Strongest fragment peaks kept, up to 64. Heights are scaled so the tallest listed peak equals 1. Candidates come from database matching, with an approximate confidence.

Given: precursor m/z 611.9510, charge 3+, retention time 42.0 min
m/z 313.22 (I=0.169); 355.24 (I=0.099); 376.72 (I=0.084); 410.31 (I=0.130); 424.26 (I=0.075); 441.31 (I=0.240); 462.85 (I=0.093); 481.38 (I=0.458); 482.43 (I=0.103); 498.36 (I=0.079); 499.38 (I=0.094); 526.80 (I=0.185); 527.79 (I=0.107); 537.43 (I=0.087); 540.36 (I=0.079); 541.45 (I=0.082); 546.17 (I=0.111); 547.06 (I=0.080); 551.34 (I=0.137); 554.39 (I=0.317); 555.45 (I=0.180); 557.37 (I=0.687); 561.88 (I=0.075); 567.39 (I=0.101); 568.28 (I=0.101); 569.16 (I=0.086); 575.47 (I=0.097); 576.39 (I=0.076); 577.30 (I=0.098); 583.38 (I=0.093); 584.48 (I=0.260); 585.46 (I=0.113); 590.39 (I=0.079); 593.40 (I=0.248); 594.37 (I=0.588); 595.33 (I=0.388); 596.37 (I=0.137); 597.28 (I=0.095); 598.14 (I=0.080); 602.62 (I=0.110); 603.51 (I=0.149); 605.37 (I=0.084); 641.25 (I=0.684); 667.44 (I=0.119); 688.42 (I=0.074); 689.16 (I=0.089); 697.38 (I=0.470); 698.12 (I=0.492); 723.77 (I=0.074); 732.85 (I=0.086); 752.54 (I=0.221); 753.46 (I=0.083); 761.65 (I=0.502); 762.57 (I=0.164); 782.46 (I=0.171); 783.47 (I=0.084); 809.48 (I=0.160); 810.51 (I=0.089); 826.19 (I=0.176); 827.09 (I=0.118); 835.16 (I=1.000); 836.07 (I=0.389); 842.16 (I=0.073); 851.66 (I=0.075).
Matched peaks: y2 (313.22), y3-NH3 (424.26), y3 (441.31), b8++ (462.85), b9++ (526.80), y4 (554.39), b10++ (584.48), b5 (605.37), b11++ (641.25), y5 (667.44), b12-H2O++ (688.42), b12++ (697.38), b6 or b13-H2O++ (752.54), b13++ (761.65), y6 (782.46), y6 isotope (783.47), b7 (809.48), b7 isotope (810.51), b14++ (835.16)
Proposed sequence: HLPQEFGDQDLLQM[Oxidation]F, weak / HLPQEFGDQDILQM[Oxidation]F, weak
The sequence fits with Ile and with Leu.

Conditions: Taxon: Homo sapiens. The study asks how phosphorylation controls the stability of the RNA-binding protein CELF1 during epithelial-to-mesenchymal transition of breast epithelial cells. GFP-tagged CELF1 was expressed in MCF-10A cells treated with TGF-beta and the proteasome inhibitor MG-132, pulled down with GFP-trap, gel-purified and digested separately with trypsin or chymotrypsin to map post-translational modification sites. Conditions of this sample: strain: MCF-10A; material: cells, GFP-CELF1 immunoprecipitate gel band; genotype: overexpression of GFP-tagged wild-type CELF1; extract: chymotrypsin digest. Protein digestion was performed with chymotrypsin. Peptides were fragmented with CID and the spectra were recorded on Orbitrap Fusion Lumos. Expect fragment mass errors of up to 0.5 m/z.